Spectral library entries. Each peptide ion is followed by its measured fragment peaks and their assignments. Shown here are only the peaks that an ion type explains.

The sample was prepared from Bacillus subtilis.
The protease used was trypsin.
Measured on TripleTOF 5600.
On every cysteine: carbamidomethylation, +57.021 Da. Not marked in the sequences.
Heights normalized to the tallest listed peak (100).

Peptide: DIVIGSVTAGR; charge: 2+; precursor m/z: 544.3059
86.0969 | 46% <imm L/I>
175.1160 | 18% <y1>
201.1265 | 98% <a2>
229.1165 | 100% <b2>
232.1443 | 18% <y2>
328.1854 | 36% <b3>
404.2204 | 29% <y4>
486.2625 | 12% <y5-NH3>
503.2921 | 11% <y5>
590.3306 | 18% <y6>
647.3484 | 80% <y7>
760.4332 | 83% <y8>
859.4855 | 29% <y9>
Estimated confidence: 99%